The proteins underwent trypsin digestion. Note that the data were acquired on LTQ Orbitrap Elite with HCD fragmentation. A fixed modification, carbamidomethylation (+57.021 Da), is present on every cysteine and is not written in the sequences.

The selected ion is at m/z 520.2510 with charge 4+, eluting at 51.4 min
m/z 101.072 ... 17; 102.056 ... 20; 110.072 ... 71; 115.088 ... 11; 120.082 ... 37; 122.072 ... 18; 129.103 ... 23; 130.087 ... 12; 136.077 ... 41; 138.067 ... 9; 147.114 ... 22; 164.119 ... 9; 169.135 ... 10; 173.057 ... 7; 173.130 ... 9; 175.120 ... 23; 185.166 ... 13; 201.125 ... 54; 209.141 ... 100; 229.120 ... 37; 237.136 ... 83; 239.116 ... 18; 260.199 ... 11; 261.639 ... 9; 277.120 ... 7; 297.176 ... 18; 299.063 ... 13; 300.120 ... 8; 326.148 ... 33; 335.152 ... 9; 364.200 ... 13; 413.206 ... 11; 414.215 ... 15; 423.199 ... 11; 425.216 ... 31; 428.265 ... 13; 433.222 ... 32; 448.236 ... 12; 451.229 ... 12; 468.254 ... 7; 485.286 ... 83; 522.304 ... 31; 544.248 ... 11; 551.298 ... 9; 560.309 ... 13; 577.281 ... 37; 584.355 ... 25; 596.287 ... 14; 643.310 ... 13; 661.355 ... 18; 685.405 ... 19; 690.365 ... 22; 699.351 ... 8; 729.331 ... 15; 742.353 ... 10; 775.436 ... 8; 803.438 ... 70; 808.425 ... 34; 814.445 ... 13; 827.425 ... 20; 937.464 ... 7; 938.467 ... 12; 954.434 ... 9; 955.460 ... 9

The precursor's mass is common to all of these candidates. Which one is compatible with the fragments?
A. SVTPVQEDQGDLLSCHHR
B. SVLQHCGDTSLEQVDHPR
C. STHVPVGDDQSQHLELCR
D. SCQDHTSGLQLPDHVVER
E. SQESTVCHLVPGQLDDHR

Option C. b and y ion matches: 1 for A, 1 for B, 12 for C, 1 for D and 2 for E.

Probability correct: 99%
Fragment assignments: immonium Q at 101.072 | immonium E at 102.056 | immonium H at 110.072 | y1 at 175.120 | b5^2 at 261.639 | b3 at 326.148 | y2 at 335.152 | y6^2 at 414.215 | b4 at 425.216 | y3 at 448.236 | y4 at 577.281 | y10^2 at 643.310 | y5 at 690.365 | y12^2 at 729.331 | b14-H2O^2 at 742.353 | y6 at 827.425
Probable co-eluting peptide: VEFTGENLK [z=2] - y1 at 147.114 | b2 at 229.120 | y2 at 260.199 | y5 at 560.309 | y6 at 661.355 | y7 at 808.425 | y8 at 937.464